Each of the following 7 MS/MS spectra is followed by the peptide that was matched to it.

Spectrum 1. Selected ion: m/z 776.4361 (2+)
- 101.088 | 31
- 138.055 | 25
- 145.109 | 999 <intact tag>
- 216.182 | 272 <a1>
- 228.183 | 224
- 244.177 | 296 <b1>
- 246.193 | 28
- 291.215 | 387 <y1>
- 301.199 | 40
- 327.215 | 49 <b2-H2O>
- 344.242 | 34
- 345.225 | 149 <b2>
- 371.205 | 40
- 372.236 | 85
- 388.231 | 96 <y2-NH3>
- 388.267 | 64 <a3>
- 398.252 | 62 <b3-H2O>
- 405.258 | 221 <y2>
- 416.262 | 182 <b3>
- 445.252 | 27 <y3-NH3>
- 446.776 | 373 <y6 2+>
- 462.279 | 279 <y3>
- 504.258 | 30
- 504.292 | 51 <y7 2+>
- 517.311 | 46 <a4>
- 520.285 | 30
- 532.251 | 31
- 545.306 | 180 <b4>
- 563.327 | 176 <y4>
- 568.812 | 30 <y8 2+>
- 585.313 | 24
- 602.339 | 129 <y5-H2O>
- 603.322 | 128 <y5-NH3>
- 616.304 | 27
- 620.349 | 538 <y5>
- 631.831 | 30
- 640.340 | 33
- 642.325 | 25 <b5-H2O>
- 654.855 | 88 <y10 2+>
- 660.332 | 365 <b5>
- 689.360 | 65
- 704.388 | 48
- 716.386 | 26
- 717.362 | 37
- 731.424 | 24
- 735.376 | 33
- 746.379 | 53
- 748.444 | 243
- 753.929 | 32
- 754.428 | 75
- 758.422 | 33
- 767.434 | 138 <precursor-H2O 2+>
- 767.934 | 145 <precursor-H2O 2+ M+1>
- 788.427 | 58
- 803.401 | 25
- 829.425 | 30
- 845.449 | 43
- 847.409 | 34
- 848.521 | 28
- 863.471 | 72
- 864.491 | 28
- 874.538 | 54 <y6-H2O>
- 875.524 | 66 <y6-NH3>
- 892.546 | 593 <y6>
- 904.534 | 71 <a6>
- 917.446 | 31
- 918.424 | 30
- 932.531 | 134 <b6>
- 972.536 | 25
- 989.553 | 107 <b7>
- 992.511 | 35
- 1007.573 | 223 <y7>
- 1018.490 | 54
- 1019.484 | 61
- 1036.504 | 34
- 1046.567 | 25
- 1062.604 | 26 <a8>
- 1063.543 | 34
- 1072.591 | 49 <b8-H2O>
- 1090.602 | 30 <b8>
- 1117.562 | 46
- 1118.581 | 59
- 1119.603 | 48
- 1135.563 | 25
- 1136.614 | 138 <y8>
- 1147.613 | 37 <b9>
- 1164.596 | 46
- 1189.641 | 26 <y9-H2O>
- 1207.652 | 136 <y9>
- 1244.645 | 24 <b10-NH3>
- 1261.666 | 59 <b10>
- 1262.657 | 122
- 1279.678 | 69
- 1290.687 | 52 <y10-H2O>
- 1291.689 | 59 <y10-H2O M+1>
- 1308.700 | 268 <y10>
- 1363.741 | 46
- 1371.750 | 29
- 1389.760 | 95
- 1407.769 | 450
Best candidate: (+144.10)-VTAEDK(+144.10)GTGNK(+144.10)
Assignment confidence: confident, 99%
Theoretical neutral mass: 1550.8630 Da
Cleavages seen: 10 of 10
Protein's organism: Mus musculus
Measured neutral mass: 1550.858 Da

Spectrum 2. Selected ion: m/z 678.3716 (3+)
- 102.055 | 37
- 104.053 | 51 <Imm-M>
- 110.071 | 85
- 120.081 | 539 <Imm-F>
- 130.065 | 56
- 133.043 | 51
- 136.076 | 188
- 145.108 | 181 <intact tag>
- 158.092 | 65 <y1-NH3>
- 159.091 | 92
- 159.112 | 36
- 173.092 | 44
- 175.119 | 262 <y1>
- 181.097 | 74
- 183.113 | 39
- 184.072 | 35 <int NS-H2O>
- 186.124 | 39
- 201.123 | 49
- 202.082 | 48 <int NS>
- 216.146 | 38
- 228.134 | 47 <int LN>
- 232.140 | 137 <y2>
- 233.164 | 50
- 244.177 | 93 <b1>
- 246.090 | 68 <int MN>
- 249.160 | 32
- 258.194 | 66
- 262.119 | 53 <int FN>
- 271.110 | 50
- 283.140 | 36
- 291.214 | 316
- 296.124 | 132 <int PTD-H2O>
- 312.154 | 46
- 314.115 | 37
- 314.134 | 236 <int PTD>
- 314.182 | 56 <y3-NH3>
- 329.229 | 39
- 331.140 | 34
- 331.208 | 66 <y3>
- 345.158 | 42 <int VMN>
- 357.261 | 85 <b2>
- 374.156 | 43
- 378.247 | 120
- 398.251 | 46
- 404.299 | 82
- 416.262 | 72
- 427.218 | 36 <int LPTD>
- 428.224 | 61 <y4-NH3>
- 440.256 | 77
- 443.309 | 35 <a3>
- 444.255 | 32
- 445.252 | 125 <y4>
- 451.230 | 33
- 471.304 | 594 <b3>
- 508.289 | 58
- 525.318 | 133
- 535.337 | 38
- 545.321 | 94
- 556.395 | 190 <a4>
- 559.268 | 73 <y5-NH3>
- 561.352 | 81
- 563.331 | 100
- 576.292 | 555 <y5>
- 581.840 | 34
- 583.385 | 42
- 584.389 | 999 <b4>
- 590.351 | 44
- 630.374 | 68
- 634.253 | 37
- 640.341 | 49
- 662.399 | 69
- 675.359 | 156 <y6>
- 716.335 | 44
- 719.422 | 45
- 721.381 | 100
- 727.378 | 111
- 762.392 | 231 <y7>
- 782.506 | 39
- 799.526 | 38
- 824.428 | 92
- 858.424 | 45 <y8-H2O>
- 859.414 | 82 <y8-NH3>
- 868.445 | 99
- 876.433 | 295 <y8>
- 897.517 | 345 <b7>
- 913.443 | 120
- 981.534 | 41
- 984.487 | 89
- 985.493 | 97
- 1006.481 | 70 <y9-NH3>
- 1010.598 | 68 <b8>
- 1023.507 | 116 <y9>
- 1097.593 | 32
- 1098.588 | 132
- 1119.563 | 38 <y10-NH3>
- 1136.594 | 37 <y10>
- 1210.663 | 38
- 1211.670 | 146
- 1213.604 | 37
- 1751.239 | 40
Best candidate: (+144.10)-VLNLPTDLFNSVMNVGR
Assignment confidence: confident, 99%
Theoretical neutral mass: 2032.0897 Da
Cleavages seen: 14 of 16
Protein's organism: Mus musculus
Measured neutral mass: 2032.093 Da

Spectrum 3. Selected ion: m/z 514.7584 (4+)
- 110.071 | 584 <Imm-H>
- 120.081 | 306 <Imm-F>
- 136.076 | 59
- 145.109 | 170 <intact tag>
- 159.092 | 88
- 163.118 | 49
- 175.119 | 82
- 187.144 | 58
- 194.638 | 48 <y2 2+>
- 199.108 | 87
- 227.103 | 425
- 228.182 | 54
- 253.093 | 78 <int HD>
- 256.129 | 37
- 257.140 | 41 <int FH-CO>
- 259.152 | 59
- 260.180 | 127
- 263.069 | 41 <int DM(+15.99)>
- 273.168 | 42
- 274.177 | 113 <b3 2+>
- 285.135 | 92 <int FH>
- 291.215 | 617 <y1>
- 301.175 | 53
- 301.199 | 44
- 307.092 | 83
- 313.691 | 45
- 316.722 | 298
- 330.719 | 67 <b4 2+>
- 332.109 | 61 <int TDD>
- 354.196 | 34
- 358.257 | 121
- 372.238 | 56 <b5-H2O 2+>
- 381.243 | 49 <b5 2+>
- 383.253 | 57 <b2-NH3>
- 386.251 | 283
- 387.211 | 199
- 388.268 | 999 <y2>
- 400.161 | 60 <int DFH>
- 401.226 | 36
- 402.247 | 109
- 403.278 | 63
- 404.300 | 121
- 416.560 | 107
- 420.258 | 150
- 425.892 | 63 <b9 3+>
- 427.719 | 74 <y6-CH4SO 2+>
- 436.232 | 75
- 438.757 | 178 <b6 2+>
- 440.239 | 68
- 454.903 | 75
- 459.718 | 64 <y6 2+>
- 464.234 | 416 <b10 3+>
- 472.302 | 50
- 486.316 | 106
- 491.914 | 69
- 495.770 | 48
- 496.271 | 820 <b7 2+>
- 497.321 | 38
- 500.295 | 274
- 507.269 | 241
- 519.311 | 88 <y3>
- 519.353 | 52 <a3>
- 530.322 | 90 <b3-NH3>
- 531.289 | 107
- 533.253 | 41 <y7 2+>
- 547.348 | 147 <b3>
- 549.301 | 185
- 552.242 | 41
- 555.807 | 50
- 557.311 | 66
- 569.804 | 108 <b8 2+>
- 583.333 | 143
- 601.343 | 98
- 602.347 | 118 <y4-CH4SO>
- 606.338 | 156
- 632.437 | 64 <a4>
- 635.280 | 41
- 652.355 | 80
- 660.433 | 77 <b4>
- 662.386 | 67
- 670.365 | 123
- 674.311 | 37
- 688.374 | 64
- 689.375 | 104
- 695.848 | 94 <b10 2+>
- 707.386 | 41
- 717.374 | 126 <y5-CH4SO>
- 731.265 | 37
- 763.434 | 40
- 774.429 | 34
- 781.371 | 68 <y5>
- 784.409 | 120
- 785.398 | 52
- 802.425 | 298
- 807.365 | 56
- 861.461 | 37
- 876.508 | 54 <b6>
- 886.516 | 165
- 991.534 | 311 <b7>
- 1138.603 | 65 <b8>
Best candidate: (+144.10)-RVFITDDFHDM(+15.99)MPK(+144.10)
Assignment confidence: fairly confident, 90%
Not ruled out: (+144.10)-RVFITDDFHDMM(+15.99)PK(+144.10) (doubtful, 10%)
Too few site-determining ions to place the modification firmly.
Theoretical neutral mass: 2055.0161 Da
Cleavages seen: 11 of 13
Protein's organism: Mus musculus
Measured neutral mass: 2055.004 Da

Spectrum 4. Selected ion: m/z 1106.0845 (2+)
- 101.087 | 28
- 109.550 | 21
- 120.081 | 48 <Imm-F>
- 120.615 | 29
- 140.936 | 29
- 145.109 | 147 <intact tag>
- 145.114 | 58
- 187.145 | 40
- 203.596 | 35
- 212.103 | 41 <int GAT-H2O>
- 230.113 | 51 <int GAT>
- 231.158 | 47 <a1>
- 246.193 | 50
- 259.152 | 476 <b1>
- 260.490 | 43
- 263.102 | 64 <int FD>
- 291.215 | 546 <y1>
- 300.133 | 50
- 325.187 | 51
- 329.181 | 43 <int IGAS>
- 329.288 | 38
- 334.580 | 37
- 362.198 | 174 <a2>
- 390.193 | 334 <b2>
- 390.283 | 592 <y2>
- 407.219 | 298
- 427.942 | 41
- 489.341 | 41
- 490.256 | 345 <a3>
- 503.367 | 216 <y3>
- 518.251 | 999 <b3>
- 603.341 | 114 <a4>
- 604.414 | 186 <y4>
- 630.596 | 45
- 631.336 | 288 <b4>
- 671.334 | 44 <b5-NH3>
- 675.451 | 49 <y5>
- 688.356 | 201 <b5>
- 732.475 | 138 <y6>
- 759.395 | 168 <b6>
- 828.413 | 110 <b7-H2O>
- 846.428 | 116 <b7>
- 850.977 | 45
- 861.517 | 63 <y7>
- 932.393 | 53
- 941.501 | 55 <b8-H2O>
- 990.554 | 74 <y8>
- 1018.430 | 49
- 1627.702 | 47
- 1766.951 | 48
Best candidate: (+144.10)-NMQIGASLFDEEGATIVK(+144.10)
Assignment confidence: confident, 99%
Theoretical neutral mass: 2210.1497 Da
Cleavages seen: 15 of 17
Protein's organism: Mus musculus
Measured neutral mass: 2210.154 Da

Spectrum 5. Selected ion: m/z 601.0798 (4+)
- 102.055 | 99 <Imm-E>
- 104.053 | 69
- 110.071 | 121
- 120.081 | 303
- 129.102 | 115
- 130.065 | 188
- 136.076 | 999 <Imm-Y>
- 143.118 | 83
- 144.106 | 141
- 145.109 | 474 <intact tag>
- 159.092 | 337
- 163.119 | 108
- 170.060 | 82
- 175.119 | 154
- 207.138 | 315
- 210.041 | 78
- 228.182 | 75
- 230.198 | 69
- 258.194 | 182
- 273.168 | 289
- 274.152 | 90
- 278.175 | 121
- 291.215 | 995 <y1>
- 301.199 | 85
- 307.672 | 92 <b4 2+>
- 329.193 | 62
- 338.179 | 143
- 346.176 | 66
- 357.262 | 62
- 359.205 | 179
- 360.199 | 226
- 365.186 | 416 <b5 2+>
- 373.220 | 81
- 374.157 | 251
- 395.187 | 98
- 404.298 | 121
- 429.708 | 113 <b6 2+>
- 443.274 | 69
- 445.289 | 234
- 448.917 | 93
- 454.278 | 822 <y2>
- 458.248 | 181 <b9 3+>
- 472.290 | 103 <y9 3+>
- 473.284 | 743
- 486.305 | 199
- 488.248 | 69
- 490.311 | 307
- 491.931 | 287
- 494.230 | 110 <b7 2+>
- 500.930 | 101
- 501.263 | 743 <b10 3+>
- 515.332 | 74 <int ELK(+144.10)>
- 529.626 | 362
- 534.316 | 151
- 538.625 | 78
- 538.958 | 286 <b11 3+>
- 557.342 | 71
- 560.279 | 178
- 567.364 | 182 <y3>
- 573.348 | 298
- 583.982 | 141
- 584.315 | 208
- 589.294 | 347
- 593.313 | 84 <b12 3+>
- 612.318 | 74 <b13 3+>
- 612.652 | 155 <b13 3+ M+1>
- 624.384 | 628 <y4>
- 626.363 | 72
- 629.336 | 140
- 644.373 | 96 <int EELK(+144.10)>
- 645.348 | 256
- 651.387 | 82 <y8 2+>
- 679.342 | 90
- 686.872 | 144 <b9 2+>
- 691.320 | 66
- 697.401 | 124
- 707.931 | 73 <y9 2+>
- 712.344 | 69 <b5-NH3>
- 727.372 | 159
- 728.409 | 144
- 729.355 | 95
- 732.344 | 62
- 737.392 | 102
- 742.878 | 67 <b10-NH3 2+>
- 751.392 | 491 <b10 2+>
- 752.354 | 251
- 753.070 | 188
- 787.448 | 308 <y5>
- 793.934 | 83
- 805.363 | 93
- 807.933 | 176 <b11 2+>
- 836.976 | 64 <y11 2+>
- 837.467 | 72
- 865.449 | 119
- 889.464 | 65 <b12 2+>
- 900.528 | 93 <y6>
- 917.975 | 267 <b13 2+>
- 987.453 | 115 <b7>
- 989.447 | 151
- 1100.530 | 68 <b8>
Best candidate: (+144.10)-SRPEDEELK(+144.10)ELYGLYK(+144.10)
Assignment confidence: confident, 99%
Theoretical neutral mass: 2400.2902 Da
Cleavages seen: 12 of 15
Protein's organism: Mus musculus
Measured neutral mass: 2400.290 Da

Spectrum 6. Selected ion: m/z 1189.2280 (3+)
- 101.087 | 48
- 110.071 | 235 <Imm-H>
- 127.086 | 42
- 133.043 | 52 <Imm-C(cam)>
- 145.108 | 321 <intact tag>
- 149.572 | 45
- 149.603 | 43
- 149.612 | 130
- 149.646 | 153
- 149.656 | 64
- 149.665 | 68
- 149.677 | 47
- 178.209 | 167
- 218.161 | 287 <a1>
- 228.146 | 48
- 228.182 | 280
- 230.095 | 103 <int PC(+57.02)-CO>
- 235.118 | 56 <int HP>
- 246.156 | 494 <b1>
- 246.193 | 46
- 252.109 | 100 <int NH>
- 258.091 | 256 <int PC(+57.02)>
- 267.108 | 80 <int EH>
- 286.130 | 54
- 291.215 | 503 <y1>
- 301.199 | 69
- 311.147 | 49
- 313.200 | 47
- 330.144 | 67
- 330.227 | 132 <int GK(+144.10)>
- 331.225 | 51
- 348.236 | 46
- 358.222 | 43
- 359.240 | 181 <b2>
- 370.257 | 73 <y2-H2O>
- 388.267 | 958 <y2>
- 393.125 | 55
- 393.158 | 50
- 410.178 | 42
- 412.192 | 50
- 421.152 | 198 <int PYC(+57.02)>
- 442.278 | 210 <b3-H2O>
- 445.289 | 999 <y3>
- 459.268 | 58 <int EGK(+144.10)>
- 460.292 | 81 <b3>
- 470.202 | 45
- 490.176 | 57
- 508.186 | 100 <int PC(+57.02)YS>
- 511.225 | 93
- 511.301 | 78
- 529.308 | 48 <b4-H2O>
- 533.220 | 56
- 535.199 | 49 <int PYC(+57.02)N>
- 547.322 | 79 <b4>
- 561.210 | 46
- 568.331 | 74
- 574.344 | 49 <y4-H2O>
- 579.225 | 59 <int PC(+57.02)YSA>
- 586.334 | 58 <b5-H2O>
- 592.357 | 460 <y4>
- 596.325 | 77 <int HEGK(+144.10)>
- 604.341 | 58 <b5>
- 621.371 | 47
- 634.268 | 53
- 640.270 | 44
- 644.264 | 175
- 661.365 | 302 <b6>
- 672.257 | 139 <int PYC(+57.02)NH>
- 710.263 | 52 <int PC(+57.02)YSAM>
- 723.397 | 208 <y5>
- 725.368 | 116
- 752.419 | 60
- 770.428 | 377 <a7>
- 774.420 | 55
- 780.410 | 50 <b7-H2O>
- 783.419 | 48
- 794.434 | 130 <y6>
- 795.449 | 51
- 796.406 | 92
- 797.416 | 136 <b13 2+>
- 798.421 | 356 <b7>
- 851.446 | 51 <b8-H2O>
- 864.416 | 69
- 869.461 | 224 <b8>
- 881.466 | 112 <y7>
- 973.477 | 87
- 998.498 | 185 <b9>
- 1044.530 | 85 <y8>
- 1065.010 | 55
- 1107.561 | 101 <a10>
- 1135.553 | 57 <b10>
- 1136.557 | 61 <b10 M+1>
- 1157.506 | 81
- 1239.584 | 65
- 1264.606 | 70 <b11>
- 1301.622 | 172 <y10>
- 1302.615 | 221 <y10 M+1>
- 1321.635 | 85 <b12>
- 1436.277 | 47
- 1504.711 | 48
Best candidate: (+144.10)-TLTSGGHAEHEGK(+144.10)PYC(+57.02)NHPC(+57.02)YSAMFGPK(+144.10)
Assignment confidence: confident, 99%
Theoretical neutral mass: 3564.6702 Da
Cleavages seen: 22 of 27
Protein's organism: Mus musculus
Measured neutral mass: 3564.662 Da

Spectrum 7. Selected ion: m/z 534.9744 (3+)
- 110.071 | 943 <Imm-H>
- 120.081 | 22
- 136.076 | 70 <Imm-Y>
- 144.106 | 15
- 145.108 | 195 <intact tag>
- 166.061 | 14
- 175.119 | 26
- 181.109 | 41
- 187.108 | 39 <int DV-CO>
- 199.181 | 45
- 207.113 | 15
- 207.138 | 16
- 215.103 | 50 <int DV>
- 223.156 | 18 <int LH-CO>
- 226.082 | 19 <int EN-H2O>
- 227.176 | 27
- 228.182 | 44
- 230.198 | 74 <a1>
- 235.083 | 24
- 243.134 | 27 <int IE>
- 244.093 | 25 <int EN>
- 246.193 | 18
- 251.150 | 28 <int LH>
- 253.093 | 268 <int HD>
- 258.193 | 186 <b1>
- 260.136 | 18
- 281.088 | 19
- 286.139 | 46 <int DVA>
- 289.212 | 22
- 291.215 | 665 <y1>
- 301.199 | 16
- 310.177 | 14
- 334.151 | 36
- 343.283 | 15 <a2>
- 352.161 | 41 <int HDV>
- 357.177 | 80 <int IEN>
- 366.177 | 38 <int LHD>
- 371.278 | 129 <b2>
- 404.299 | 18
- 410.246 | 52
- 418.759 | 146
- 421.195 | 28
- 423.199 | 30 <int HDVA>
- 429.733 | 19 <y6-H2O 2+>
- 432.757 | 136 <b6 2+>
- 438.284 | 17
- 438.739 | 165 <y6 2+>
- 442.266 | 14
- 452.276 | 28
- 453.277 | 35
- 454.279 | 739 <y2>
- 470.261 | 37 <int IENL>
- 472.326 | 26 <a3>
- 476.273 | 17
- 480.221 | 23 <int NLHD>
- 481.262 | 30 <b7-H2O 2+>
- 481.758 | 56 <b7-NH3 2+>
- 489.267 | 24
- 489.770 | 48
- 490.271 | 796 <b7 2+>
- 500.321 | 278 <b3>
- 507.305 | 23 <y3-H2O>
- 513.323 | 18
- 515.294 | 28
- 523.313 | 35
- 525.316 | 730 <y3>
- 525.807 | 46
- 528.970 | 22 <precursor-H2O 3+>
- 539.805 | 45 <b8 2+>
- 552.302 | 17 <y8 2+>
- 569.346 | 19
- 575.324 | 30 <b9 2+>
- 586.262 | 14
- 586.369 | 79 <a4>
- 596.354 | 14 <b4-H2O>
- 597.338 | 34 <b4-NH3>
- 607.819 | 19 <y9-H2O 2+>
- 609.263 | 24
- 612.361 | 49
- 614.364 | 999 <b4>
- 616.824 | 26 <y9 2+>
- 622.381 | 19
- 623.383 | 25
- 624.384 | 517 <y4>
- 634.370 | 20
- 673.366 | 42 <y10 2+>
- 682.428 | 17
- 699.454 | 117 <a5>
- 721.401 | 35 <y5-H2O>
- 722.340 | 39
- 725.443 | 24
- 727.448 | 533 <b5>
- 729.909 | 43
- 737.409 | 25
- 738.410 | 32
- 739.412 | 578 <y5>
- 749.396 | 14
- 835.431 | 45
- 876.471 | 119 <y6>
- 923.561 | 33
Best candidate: (+144.10)-IIENLHDVAYK(+144.10)
Assignment confidence: confident, 99%
Theoretical neutral mass: 1601.9021 Da
Cleavages seen: 10 of 10
Protein's organism: Mus musculus
Measured neutral mass: 1601.901 Da

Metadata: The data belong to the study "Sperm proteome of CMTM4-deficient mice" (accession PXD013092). The sample material stems from Mus musculus. Conditions of this sample: material: sperm; itraq mix: Cmtm4 knockout and wild type. Digestion protease: trypsin. Instrument for these spectra: Q Exactive.